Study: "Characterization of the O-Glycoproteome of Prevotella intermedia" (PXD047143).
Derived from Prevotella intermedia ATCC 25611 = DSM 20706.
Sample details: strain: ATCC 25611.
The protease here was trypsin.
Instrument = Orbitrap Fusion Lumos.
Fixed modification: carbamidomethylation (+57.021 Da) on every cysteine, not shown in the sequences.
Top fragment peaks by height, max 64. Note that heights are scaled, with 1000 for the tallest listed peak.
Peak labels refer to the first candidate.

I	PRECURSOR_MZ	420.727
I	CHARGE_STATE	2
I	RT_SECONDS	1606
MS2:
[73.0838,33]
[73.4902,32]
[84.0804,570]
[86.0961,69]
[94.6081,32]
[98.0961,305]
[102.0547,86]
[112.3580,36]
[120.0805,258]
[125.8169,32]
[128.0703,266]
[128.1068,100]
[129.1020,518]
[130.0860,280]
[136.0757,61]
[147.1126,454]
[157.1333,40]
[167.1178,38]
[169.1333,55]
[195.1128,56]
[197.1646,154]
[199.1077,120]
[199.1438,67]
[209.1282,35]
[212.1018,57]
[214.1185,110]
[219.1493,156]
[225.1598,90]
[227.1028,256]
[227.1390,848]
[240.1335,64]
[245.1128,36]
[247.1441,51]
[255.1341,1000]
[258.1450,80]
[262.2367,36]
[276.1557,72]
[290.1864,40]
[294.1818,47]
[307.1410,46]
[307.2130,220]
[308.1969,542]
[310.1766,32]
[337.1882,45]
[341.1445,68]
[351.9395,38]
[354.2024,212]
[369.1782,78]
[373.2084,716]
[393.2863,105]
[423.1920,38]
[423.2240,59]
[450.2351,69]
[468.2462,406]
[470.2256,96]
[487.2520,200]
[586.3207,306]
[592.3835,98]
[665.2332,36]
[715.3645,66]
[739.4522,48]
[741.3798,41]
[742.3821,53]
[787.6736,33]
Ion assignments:
147.1126: y1
276.1557: y2
373.2084: y3
487.2520: y4
586.3207: y5
715.3645: y6
255.1341: b2
354.2024: b3
468.2462: b4
129.1020: y1-H2O
130.0860: y1-NH3
258.1450: y2-H2O
470.2256: y4-NH3
450.2351: b4-H2O
98.0961: a1
227.1390: a2
199.1077: int PE-CO
212.1018: int NP
214.1185: int VN
227.1028: int PE
341.1445: int NPE
84.0804: imm K-NH3
102.0547: imm E
Proposed peptide: [Delta:H(2)C(2)]-VEVNPEK
Confidence in the match: good, 90%
Modifications: an acetaldehyde adduct on the N-terminus
Backbone bonds with an ion: 6 of 6
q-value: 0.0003
Stretches of unproven order: none